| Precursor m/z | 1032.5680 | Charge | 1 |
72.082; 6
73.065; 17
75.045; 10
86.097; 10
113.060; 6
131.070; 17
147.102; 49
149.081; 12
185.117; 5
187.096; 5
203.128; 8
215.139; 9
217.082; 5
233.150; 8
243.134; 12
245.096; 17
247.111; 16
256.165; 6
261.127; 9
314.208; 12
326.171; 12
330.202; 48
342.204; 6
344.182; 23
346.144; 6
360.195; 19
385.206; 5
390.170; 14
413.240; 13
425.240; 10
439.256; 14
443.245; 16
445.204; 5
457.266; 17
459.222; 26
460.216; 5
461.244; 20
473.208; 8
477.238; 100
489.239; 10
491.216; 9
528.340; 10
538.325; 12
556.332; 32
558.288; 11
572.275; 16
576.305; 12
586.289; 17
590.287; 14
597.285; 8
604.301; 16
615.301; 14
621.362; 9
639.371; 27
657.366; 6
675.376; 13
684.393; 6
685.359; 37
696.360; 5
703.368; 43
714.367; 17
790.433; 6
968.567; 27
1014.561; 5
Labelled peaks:
- 72.082: imm. V
- 86.097: imm. L/I
- 215.139: a(2)
- 233.150: y(2)
- 243.134: b(2)
- 245.096: M[+15.9949]P internal
- 247.111: VM[+15.9949] internal
- 314.208: TLV internal
- 330.202: y(3)
- 344.182: b(3)
- 346.144: M[+15.9949]PT internal
- 360.195: LVM[+15.9949] internal
- 413.240: y(4)-CH4SO
- 439.256: b(4)-H2O
- 457.266: b(4)
- 459.222: y(4)-H2O
- 461.244: TLVM[+15.9949] internal
- 477.238: y(4)
- 528.340: a(5)
- 538.325: b(5)-H2O
- 556.332: b(5)
- 576.305: y(5)
- 639.371: b(6)-CH4SO
- 675.376: a(6)
- 685.359: b(6)-H2O
- 703.368: b(6)
- 790.433: y(7)
- 968.567: precursor-CH4SO
- 1014.561: precursor-H2O
Candidate sequences:
1) LETLVM[+15.9949]PTL (0.99)
Matched intensity: 61%
Backbone bonds with an ion: 6 of 8
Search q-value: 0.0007
Precursor neutral mass: 1031.561 Da
Order taken from the database: L1-E2, T8-L9

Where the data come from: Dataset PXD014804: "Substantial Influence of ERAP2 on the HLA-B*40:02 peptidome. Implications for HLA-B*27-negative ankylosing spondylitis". Sample source (organism): Homo sapiens. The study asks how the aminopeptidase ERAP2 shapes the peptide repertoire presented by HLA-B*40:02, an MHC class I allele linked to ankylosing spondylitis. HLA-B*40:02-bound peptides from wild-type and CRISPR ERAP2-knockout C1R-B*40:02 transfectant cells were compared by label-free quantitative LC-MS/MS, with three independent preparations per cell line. Experimental condition: strain: HMy2.C1R transfected with HLA-B*40:02; material: B lymphoblastoid cells; extract: HLA class I-bound peptides (W6/32 immunoaffinity, acid elution). Data were acquired on peptides that had not been treated with a protease. For these measurements the instrument was Q Exactive and fragmentation was done by HCD.